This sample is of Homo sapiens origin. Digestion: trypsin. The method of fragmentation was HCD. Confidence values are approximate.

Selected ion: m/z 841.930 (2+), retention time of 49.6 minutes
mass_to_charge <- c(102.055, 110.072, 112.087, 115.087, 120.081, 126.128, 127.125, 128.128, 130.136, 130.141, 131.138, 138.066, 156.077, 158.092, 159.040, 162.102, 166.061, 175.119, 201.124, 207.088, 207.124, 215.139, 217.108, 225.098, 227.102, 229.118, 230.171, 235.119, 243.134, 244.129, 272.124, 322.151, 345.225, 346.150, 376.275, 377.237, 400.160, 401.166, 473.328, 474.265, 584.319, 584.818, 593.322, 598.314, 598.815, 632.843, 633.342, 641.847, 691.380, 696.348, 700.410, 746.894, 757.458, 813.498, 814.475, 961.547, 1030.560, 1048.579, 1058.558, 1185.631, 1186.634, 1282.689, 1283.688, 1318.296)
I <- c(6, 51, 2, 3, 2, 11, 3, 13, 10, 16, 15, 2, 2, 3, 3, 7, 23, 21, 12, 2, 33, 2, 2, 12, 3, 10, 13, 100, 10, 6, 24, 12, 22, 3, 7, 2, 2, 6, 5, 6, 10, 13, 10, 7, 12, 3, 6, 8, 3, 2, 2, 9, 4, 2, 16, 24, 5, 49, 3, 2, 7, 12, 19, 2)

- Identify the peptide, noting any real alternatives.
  {"[Carbamyl]-DLEPHSFGGLLEGIR": "secure"}

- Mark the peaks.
  Imm-E 102.055; Imm-H 110.072; Imm-R-NH3 112.087; Imm-F 120.081; y1-NH3 158.092; b1 159.040; y1 175.119; int(HS-H2O) 207.088; int(PH-CO) 207.124; int(LE-CO) 215.139; int(HS) 225.098; int(EP) 227.102; int(PH) 235.119; int(LE) 243.134; a2 244.129; b2 272.124; int(PHS) 322.151; y3 345.225; b3 401.166; y4 474.265; y11-H2O 2+ 584.319; y11-H2O 2+ M+1 584.818; y11 2+ 593.322; y12-H2O 2+ 632.843; y12-NH3 2+ 633.342; y12 2+ 641.847; y7 757.458; y8 814.475; y9 961.547; y10-H2O 1030.560; y10 1048.579; y11 1185.631; y12 1282.689

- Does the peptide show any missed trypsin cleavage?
  Missed sites: 0.

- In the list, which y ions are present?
  y1, y3, y4, y7, y8, y9, y10, y11 and y12.